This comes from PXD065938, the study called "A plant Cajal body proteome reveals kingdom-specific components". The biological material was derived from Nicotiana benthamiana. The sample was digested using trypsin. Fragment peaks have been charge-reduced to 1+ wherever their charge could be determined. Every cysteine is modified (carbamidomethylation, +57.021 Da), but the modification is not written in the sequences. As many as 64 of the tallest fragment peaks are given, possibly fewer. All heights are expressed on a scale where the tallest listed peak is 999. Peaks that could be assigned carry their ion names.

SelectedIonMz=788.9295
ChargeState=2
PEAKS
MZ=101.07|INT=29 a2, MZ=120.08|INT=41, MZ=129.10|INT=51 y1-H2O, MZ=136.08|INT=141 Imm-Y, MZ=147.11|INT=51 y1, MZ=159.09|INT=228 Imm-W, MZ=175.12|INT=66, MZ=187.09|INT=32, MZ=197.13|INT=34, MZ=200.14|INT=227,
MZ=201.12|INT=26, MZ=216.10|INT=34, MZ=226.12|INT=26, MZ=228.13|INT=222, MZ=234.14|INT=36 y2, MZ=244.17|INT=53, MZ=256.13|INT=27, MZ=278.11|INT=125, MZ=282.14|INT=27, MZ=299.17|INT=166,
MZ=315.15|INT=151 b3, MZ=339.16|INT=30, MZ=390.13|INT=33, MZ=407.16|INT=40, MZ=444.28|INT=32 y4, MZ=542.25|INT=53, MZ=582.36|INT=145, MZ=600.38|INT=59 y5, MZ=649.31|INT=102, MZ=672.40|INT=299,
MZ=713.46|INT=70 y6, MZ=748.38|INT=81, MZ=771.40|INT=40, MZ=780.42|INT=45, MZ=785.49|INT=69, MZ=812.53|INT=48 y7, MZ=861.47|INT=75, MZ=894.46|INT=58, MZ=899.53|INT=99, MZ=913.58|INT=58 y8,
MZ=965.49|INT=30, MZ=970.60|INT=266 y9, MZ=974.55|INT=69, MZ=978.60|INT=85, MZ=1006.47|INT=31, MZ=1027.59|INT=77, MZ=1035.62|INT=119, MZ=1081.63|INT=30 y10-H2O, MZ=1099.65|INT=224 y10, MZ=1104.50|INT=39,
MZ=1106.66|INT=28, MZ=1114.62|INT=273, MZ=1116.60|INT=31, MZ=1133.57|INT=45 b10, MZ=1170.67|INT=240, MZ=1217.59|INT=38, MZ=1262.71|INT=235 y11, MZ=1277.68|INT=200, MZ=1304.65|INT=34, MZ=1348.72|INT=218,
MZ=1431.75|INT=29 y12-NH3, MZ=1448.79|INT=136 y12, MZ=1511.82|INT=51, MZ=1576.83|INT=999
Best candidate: GAWYEGTVIRPISK
Posterior probability: 0.99
Chemical formula: C73H113N19O20; Monoisotopic mass: 1575.8409 Da; Precursor mass error: +2.2 ppm; Bond coverage: 11 of 13; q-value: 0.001; Observed mass: 1575.844 Da